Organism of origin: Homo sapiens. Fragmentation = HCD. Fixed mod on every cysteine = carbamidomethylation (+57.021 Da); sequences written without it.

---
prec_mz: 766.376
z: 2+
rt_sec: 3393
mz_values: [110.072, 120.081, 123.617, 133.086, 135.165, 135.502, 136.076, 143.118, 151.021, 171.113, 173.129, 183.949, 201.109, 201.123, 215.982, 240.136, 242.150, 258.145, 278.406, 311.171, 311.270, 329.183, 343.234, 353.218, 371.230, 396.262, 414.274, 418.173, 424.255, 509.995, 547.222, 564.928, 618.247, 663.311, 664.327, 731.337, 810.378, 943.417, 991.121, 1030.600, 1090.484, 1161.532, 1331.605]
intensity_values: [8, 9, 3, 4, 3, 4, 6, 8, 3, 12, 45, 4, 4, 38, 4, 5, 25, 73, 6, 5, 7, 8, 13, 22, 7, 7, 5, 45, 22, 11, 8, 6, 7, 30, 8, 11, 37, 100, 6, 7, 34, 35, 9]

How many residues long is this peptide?
Residues: 14.

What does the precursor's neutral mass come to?
1530.737 Da, where the mass equals 2 times (m/z − 1.00728).

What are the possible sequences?
1) SLGLAFPDLAEHFD, probability 0.99

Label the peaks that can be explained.
| m/z | ion |
|---|---|
| 418.173 | y3 |
| 547.222 | y4 |
| 618.247 | y5 |
| 731.337 | y6 |
| 943.417 | y8 |
| 1090.484 | y9 |
| 1161.532 | y10 |
| 201.123 | b2 |
| 258.145 | b3 |
| 371.230 | b4 |
| 240.136 | b3-H2O |
| 353.218 | b4-H2O |
| 424.255 | b5-H2O |
| 173.129 | a2 |
| 343.234 | a4 |
| 143.118 | int LG-CO |
| 171.113 | int LG |
| 242.150 | int GLA |
| 663.311 | int PDLAEH |
| 110.072 | imm(H) |
| 120.081 | imm(F) |

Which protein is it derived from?
Monocarboxylate transporter 11 (SLC16A11, Q8NCK7), residues 58 to 71.

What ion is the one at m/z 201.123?
The identity of the m/z 201.123 peak is b2: the first 2 residues (SL), charge 1+.

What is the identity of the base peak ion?
The ion at m/z 943.417 is y8, corresponding to the last 8 residues (PDLAEHFD), charge 1+.

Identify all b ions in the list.
b2, b3 and b4.